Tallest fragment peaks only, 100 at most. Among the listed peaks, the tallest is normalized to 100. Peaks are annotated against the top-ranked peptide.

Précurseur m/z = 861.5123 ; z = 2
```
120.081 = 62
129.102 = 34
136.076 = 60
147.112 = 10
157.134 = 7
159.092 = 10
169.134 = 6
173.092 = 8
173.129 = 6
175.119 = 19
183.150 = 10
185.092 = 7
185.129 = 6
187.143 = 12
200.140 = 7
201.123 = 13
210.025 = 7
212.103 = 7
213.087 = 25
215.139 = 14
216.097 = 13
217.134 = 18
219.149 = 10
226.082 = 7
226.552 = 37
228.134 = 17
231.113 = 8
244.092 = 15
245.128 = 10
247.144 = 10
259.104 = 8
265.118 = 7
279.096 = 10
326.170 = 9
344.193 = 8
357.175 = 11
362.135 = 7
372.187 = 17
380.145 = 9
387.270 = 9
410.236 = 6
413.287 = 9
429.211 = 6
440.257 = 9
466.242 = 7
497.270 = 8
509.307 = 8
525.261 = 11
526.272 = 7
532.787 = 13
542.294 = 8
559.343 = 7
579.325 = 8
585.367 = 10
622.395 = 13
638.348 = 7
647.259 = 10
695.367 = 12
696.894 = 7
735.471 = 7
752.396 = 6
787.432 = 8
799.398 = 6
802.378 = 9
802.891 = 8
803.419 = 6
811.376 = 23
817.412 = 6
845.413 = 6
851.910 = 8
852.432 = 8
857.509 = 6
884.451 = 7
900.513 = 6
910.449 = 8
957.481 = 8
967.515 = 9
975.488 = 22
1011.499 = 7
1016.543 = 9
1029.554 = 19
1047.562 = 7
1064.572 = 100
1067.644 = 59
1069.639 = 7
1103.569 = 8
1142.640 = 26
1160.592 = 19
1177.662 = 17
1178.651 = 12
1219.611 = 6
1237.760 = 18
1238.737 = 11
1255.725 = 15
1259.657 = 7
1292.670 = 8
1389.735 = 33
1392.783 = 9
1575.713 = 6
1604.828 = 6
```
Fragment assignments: 147.112 y(1) +K, 559.343 y(5), 857.509 y(8) +AQV, 1067.644 y(10) +PI, 1237.760 y(12) +GI, 201.123 b(2) +LS, 372.187 b(4) +GN, 542.294 b(6) +IG, 129.102 y(1)-H2O, 525.261 b(6)-NH3, 638.348 b(7)-NH3, 173.129 a(2), 344.193 a(4)
Putative IDs: {"LSGNIGIPIAQVLIEGK": 0.45, "LSGNIGIPIAQVLLEGK": 0.45}
Leucine and isoleucine cannot be told apart here.

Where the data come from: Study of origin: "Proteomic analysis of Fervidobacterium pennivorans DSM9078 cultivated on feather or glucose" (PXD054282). Organism: Fervidobacterium pennivorans DSM 9078. The protease here was trypsin. Tandem mass spectra were obtained on Orbitrap Exploris 480.